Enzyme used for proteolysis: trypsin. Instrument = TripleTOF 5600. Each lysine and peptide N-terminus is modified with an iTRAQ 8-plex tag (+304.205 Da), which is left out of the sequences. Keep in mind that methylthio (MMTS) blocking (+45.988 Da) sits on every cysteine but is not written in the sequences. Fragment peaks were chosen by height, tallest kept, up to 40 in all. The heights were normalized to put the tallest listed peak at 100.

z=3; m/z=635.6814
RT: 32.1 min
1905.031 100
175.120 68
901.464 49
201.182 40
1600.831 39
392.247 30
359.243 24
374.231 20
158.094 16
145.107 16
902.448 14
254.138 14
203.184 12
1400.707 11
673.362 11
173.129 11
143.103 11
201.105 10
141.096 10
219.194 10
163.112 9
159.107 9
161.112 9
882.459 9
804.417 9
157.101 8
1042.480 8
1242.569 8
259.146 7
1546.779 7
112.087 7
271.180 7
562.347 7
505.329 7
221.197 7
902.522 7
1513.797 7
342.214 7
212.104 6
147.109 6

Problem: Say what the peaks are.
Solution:
ion	m/z
Imm-R-NH3	112.087
y1-NH3+	158.094
y1+	175.120
y2-NH3+	271.180
y3-NH3+	342.214
y3+	359.243
b1+	392.247
b2+	505.329
b3+	562.347
y7+	673.362
y8+	804.417
y9+	901.464
y14+	1400.707
y15+	1513.797
b13+	1546.779
b14-NH3+	1600.831
p+	1905.031

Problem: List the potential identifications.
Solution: SIGTANRPMGAGEALR, very high, 99%

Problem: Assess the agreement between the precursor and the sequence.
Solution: Calculation gives m/z 635.6808, hence an error of +1.0 ppm.

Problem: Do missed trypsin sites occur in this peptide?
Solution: Missed cleavages: none.

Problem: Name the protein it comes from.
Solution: Interleukin enhancer-binding factor 3 (ILF3, Q12906), residues 258 to 273.

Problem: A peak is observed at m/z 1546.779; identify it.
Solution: Identity of m/z 1546.779: b13+ - the first 13 residues (SIGTANRPMGAGE), charge 1+.